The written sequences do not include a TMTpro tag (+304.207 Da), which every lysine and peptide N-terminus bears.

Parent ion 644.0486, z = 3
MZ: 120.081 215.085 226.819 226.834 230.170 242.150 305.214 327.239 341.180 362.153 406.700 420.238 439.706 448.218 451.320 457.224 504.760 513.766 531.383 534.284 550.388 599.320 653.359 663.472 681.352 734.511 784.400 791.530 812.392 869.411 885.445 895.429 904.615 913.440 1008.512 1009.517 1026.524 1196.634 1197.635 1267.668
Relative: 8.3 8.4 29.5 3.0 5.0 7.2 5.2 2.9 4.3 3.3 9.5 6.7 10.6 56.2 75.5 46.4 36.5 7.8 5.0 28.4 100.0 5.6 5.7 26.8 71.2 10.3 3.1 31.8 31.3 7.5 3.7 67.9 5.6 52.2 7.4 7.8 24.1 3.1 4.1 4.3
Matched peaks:
451.320,y1 +K
550.388,y2 +V
663.472,y3 +I
734.511,y4 +A
791.530,y5 +G
904.615,y6 +L
420.238,b1 +D
534.284,b2 +N
681.352,b3 +F
812.392,b4 +M
913.440,b5 +T
1026.524,b6 +L
1196.634,b8 +LG
1267.668,b9 +A
895.429,b5-H2O
1008.512,b6-H2O
653.359,a3
784.400,a4
885.445,a5
242.150,internal LGA
120.081,Imm-F
305.214,cleaved tag
1009.517,b6-H2O isotope
1197.635,b8 isotope
Best match: DNFMTLLGAIVK [99%]
Modified residues: only the fixed ones | Molecular formula: C76[13C]14H150N16[15N]4O23S | Theoretical neutral mass: 1929.1255 Da | Precursor error: -0.8 ppm | Matched intensity: 71% | Bonds covered: 11 of 11 | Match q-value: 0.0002 | Protein match: Large ribosomal subunit protein uL1 (rplA, Q6MJ04) | Location: 185-196 | Species: Bdellovibrio bacteriovorus | Order not fixed by the main ion series: none

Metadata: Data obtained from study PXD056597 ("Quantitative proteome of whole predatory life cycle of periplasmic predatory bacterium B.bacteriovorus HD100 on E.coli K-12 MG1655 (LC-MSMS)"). The material is from Bdellovibrio bacteriovorus HD100. Conditions of this sample: strain: HD100 and K-12 MG1655; material: cell pellet; genotype: wild type; medium: Ca/HEPES buffer. Proteins were digested with trypsin. The measurements were made on Orbitrap Fusion Lumos.